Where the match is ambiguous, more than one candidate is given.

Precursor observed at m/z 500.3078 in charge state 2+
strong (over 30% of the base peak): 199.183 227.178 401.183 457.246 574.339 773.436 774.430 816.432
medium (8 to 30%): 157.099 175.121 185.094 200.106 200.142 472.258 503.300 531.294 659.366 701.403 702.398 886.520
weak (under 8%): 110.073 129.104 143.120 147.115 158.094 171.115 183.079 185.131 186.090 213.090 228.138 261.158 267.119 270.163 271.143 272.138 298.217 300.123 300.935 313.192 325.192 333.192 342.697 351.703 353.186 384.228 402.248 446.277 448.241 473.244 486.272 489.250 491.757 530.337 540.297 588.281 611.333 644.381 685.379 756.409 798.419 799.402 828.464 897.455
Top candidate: IIAQAGLASR (99%)
Modified residues: none
Formula: C43H78N14O13
Theoretical neutral mass: 998.5873 Da
Explained intensity: 48%
Backbone bonds with an ion: 8 of 9
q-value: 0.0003
Peak identities: internal GL-CO at 143.120 | y1-NH3 at 158.094 | internal GL at 171.115 | y1 at 175.121 | internal IA at 185.131 | a2 at 199.183 | internal AQ at 200.106 | b2 at 227.178 | internal AQA at 271.143 | b3 at 298.217 | internal IAQ at 313.192 | y3 at 333.192 | y7-H2O²⁺ at 342.697 | y7²⁺ at 351.703 | internal IAQA at 384.228 | y4 at 446.277 | y5-NH3 at 486.272 | y5 at 503.300 | y6 at 574.339 | y7 at 702.398 | y8-NH3 at 756.409 | y8 at 773.436 | y9 at 886.520

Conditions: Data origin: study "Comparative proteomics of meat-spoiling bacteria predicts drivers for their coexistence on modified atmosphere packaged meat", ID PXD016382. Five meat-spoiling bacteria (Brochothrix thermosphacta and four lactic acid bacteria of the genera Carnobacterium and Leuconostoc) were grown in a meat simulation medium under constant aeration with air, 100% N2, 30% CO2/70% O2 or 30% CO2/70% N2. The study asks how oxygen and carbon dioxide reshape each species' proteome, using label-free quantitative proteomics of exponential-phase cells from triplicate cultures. The proteins underwent trypsin digestion. Note that the data were acquired on Q Exactive HF-X with HCD fragmentation.